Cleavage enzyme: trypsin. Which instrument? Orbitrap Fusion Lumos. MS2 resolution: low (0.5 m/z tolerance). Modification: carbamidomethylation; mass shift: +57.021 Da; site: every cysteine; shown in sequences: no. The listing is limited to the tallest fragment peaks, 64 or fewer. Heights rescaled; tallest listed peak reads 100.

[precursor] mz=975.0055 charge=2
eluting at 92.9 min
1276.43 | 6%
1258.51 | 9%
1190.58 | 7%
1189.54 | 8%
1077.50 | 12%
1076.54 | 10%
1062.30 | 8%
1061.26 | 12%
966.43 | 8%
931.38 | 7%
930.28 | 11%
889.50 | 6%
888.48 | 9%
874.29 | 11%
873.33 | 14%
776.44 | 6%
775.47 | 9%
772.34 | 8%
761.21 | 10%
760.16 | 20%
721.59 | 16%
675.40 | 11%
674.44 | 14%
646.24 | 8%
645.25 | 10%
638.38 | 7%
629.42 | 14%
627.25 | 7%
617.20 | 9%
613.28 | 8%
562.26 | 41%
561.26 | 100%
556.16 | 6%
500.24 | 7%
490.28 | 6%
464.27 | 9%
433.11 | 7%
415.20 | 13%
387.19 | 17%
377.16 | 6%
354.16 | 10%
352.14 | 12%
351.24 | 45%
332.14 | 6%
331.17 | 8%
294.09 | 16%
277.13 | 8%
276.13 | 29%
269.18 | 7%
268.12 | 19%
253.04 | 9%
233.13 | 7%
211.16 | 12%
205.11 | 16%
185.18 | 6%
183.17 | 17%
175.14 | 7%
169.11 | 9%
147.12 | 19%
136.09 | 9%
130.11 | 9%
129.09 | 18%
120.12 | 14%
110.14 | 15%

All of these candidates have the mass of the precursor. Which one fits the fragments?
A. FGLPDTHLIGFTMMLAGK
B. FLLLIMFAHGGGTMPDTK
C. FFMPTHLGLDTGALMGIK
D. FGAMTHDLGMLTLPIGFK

Best fit: D
Per candidate, the matched b and y ions number 4 for A, 4 for B, 5 for C and 20 for D.

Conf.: 99%
Marked peaks:
- imm. H, 110.14
- y1-H2O, 129.09
- y1, 147.12
- b2, 205.11
- b3 or y2-H2O, 276.13
- y2, 294.09
- y3, 351.24
- y3 iso1, 352.14
- y4, 464.27
- b5-H2O, 490.28
- y5, 561.26
- y5 iso1, 562.26
- a6, 617.20
- b6-H2O, 627.25
- b12^2+, 638.38
- b6, 645.25
- y6, 674.44
- y13^2+, 721.59
- b7, 760.16
- b7 iso1, 761.21
- y7, 775.47
- b8, 873.33
- y8, 888.48
- y8 iso1, 889.50
- b9, 930.28
- b9 iso1, 931.38
- b10, 1061.26
- b10 iso1, 1062.30
- y10, 1076.54
- y11, 1189.54
- y11 iso1, 1190.58